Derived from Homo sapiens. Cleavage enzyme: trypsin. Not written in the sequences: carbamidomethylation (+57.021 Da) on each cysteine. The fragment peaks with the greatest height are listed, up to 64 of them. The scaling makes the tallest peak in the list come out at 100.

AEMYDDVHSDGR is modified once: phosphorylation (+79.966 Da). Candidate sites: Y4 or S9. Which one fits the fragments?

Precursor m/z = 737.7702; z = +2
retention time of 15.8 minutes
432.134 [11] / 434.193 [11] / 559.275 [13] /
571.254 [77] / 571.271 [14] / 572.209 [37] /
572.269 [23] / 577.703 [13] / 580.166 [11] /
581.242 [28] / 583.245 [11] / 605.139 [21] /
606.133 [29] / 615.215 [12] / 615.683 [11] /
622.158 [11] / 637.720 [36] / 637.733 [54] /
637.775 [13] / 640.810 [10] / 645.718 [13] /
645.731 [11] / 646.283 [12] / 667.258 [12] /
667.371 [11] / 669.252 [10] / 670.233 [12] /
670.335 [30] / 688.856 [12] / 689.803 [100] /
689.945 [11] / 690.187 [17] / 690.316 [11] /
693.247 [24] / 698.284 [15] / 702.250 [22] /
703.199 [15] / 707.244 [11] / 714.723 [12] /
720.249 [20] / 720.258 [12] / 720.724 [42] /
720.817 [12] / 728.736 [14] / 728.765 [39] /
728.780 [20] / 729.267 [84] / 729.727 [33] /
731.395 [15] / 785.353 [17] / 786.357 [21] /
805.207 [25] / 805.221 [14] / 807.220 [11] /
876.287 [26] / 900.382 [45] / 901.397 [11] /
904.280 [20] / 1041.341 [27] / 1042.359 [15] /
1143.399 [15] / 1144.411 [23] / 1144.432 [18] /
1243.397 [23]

The modification must be on Y4, not on S9, to fit y5 at 571.254, y6 at 670.335 and y8 at 900.382. The modification is assigned to Y4: AEMY[Phospho]DDVHSDGR.

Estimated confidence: high, 99%
Peak labels:
mz,ion
434.193,y4
571.254,y5
572.209,y9(2+)
637.733,y10(2+)
670.335,y6
690.187,b5
693.247,y11-18(2+)
702.250,y11(2+)
728.765,precursor-18(2+)
729.267,precursor-17(2+)
785.353,y7
805.207,b6
876.287,a7
900.382,y8
904.280,b7
1041.341,b8
1143.399,y9
1243.397,b10